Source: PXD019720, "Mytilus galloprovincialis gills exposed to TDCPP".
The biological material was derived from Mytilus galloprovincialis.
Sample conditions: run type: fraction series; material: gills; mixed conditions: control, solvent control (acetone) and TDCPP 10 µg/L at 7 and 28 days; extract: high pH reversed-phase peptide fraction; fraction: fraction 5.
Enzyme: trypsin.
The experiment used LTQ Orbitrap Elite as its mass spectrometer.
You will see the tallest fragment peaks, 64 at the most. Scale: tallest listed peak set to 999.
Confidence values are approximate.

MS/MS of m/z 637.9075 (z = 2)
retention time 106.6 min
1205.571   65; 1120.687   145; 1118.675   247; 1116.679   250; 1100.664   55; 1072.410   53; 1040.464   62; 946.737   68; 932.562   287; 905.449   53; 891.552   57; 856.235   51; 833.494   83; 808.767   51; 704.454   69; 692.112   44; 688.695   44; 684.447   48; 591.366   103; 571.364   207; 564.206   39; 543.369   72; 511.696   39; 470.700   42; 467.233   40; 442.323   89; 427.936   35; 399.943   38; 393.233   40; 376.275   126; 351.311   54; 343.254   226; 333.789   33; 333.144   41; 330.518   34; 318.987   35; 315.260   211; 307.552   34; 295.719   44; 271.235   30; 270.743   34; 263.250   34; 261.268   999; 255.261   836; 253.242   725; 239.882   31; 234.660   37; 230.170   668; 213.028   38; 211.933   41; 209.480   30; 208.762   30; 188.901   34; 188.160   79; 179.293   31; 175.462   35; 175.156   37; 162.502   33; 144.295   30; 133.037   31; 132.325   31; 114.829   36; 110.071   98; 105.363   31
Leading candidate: [+229.1629]-IVEITNK[+229.1629]
Assignment confidence: fairly confident
Modified residues: a TMT 6/10/11-plex tag on the N-terminus and a TMT 6/10/11-plex tag on K7 | Molecular formula: C52[13C]8H105N11[15N]2O16 | Monoisotopic mass: 1273.8011 Da | Error: -0.5 ppm | Cleavages seen: 5 of 6 | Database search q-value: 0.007 | From protein: Cilia- and flagella-associated protein 44 (MGAL_10B009366, A0A8B6HGZ8) | Residues: 1346-1352 | Taxon: Mytilus galloprovincialis | Observed mass: 1273.800 Da | Order not fixed by the main ion series: T5-N6
Assignments: tag ion 230.170; a1 315.260; b1 343.254; y1 376.275; b2 442.323; a3 543.369; b3 571.364; y3 591.366; b4 684.447; y4 704.454; y5 833.494; y6 932.562